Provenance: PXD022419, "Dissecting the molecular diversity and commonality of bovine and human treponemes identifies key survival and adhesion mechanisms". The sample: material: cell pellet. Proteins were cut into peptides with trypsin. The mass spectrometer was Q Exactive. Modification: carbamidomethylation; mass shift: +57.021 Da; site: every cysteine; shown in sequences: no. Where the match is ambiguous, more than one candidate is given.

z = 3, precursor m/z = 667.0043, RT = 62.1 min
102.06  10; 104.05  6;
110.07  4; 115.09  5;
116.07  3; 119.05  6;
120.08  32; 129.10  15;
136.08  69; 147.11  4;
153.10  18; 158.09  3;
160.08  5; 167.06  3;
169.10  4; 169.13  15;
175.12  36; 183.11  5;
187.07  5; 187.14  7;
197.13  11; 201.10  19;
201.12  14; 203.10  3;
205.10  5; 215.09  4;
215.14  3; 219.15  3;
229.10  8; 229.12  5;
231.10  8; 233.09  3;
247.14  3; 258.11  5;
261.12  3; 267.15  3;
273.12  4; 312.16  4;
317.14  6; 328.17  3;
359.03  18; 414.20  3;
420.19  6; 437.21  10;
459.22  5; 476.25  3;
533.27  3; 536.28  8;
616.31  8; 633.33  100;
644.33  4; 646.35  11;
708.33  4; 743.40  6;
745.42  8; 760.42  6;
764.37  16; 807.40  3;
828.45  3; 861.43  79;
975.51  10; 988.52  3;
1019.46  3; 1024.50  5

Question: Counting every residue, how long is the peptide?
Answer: The peptide is 17 residues long.

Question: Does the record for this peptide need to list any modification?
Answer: No modification to report.

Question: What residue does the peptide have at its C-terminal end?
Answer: R = arginine.

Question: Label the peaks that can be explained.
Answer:
102.06  imm(E)
104.05  imm(M)
120.08  imm(F)
136.08  imm(Y)
158.09  y1-NH3
169.13  internal PV-CO
175.12  y1
183.11  internal VT-H2O
187.07  internal GE
197.13  internal PV
201.10  internal PM-CO
201.12  internal VT
203.10  internal TE-CO
219.15  internal FV-CO
229.10  internal PM
231.10  internal TE
247.14  internal FV
258.11  internal GEA
261.12  internal YP
273.12  y2-NH3
328.17  internal MPV
420.19  y3-NH3
437.21  y3
459.22  internal PVFD
536.28  y4
616.31  y5-NH3
633.33  y5
646.35  b6
745.42  b7
764.37  y6
828.45  b8-H2O
861.43  y7
975.51  b9
1024.50  y8

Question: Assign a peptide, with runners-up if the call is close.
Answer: LKGEAFVTEYPMPVFDR
Assignment confidence: confident, 99%

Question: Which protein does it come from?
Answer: Glycine/betaine/sarcosine/D-proline reductase family selenoprotein B (HMPREF9195_00486, A0AA87TFR0, Treponema medium), residues 195 to 211.

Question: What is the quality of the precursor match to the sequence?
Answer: Calculation gives m/z 667.0046, hence an error of -0.5 ppm.